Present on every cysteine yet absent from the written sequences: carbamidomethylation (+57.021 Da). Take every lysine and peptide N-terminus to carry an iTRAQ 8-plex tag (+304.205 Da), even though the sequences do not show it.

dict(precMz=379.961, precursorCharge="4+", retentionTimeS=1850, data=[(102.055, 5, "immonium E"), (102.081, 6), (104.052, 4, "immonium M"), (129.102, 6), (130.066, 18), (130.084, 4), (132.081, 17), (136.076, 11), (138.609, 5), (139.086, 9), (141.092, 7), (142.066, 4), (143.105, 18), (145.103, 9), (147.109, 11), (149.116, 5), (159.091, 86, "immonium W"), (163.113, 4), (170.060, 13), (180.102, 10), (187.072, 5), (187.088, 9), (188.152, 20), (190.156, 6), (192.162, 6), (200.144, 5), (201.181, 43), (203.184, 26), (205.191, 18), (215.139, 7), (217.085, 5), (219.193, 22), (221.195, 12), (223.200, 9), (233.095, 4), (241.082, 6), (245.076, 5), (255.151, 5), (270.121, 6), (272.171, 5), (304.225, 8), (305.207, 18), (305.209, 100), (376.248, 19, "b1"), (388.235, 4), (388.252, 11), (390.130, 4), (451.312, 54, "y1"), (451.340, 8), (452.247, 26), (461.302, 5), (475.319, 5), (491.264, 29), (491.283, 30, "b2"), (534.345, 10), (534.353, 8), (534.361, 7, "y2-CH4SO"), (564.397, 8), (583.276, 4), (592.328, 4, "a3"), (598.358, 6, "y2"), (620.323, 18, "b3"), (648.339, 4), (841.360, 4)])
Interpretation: ADEWLM(+15.99)K
P(correct): 0.99
Mods: oxidation on M6; Chemical formula: C54[13C]14H109N15[15N]2O19S; Calculated monoisotopic mass: 1515.8217 Da; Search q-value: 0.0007; Residues the ladder does not order: W4-L5

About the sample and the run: The sample under study is from Felis catus. Digestion: trypsin. Instrument used: TripleTOF 5600.